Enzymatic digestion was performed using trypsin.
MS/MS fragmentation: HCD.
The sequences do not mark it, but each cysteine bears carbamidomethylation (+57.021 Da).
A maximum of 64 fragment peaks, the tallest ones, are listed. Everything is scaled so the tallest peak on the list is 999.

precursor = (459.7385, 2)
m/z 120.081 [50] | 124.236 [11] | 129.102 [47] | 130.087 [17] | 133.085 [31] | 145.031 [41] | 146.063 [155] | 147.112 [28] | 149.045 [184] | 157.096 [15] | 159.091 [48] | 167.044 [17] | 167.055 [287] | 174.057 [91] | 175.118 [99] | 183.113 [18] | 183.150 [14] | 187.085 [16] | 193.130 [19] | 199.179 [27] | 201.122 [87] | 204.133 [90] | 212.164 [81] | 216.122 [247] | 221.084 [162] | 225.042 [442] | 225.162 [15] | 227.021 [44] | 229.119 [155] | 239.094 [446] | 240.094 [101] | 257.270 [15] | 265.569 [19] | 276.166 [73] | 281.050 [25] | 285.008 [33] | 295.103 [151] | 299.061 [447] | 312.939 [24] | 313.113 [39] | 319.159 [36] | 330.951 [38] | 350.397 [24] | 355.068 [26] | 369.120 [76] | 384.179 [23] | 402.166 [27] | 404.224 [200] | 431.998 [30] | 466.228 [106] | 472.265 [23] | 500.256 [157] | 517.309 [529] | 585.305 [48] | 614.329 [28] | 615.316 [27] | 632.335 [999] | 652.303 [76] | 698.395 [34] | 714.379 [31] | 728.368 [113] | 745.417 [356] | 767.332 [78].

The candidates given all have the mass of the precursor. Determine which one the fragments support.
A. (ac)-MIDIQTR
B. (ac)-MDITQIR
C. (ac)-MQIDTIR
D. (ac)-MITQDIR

(ac)-MIDIQTR, choice A. Number of matched b and y ions: 8 for A, 5 for B, 3 for C and 4 for D.

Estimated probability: 99%
Fragment matches: 175.118 y1, 276.166 y2, 404.224 y3, 517.309 y4, 632.335 y5, 745.417 y6, 174.057 b1, 402.166 b3, 614.329 y5-H2O, 146.063 a1